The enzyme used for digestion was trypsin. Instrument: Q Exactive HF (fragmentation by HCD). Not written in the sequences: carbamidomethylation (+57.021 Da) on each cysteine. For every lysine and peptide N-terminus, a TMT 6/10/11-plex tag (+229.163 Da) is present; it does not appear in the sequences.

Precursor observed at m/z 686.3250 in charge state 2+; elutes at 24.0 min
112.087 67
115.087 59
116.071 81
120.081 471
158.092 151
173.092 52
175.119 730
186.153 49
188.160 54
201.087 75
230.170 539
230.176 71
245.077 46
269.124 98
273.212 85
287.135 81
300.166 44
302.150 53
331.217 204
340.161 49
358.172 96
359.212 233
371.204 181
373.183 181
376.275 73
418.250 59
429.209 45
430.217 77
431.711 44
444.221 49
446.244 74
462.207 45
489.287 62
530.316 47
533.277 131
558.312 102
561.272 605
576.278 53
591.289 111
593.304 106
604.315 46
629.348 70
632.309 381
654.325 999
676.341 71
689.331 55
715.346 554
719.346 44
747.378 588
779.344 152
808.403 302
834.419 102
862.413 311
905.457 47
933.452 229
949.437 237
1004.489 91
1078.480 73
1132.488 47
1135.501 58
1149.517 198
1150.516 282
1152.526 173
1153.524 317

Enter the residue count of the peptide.
Length: 10 residues.

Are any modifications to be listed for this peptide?
Yes, as follows: oxidation on M5.

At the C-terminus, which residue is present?
It is arginine (R).

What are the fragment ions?
* 175.119 = y1 +R
* 593.304 = y5
* 359.212 = b1 +E
* 446.244 = b2 +S
* 561.272 = b3 +D
* 632.309 = b4 +A
* 779.344 = b5 +M(+15.99)
* 158.092 = y1-NH3
* 287.135 = y2-NH3
* 358.172 = y3-NH3
* 429.209 = y4-NH3
* 576.278 = y5-NH3
* 676.341 = y6-CH4SO
* 747.378 = y7-CH4SO
* 949.437 = y9-CH4SO
* 715.346 = b5-CH4SO
* 862.413 = b6-CH4SO
* 933.452 = b7-CH4SO
* 1004.489 = b8-CH4SO
* 331.217 = a1
* 418.250 = a2
* 533.277 = a3
* 604.315 = a4
* 654.325 = p-CH4SO(2+)
* 112.087 = imm. R-NH3
* 120.081 = imm. F
* 230.170 = intact tag

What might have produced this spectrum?
ESDAM(+15.99)FAAER (confidence 99%)